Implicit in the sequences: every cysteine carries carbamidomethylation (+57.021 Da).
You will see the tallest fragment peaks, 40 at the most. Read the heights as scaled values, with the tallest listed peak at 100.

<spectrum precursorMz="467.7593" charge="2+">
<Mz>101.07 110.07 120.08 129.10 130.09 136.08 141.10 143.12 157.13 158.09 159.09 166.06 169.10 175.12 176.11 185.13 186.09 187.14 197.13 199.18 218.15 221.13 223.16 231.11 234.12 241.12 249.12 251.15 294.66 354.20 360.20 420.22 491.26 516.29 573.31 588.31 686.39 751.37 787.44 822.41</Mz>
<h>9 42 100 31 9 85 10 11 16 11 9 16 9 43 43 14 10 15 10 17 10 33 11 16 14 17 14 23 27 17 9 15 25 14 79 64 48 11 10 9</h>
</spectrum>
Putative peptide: FTIGGVGQR (secure)
PTMs: none; Calculated mass: 933.5032 Da; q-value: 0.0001; Species: Neurospora crassa; Measured neutral mass: 933.504 Da; Residues whose order the peaks leave open: G5-V6, G7-Q8
Labelled peaks: 101.07: Q immonium | 120.08: F immonium | 158.09: y1-NH3 | 175.12: y1 | 221.13: a2 | 231.11: b2-H2O | 249.12: b2 | 360.20: y3 | 516.29: y5 | 573.31: y6 | 686.39: y7 | 787.44: y8

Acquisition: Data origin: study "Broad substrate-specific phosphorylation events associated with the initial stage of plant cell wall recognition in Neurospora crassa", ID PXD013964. The sample is from Neurospora crassa. Recorded for this sample: strain: FGSC 2489; genotype: wild type; medium: Vogel's salts, pre-grown on 2% sucrose; treatment: glucomannodextrins; dose: 2 mM; time: 2 minute. The sample was digested using trypsin. MS/MS acquired on Q Exactive.